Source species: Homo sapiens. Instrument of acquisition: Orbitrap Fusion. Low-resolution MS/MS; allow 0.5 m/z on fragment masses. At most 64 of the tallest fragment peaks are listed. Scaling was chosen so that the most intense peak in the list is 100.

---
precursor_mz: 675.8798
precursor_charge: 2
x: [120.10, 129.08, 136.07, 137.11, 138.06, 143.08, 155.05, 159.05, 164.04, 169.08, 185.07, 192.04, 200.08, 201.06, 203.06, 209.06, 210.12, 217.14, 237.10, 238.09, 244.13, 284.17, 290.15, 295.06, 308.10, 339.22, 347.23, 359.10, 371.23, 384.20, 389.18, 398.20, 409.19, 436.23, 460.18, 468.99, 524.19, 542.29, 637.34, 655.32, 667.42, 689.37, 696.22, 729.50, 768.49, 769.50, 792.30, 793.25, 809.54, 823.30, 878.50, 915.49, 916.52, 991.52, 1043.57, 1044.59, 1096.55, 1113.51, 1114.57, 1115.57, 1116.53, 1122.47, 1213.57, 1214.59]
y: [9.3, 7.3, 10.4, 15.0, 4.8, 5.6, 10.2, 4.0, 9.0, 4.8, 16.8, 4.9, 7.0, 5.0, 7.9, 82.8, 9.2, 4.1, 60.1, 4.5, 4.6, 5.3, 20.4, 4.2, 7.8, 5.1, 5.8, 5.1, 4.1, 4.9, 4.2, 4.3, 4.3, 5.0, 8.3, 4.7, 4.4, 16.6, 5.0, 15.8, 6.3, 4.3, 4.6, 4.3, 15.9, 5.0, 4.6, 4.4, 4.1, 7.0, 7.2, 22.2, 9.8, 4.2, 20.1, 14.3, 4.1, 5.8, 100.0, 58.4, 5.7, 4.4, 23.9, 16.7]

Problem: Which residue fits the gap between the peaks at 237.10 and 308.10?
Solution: The residue mass of alanine (A) is 71.04, which matches the gap of 71.00.

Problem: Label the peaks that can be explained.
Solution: 185.07 [y1], 384.20 [y3], 542.29 [y5], 655.32 [y6], 768.49 [y7], 915.49 [y8], 1043.57 [y9], 1114.57 [y10], 1213.57 [y11], 237.10 [b2], 308.10 [b3], 436.23 [b4], 696.22 [b6], 809.54 [b7], 295.06 [y2-H2O], 524.19 [y5-H2O], 637.34 [y6-H2O], 1096.55 [y10-H2O], 290.15 [b3-H2O], 792.30 [b7-NH3], 209.06 [a2], 120.10 [F immonium], 769.50 [y7 isotope], 916.52 [y8 isotope], 1044.59 [y9 isotope], 1115.57 [y10 isotope], 1214.59 [y11 isotope]

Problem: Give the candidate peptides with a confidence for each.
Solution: HVAQFLIGTAQR[Label:13C(6)15N(4)]
Confidence in the match: firm
Runners-up: none close

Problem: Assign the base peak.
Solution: What appears at m/z 1114.57 is y10, namely the last 10 residues (AQFLIGTAQR), charge 1+.

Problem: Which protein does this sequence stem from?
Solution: Pre-mRNA-splicing factor ATP-dependent RNA helicase DHX16 (DHX16, O60231), residues 25 to 36.

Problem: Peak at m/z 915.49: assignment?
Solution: mz=915.49; ion=y8; description=the last 8 residues (FLIGTAQR), charge 1+

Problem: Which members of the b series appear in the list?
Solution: b2, b3, b4, b6 and b7.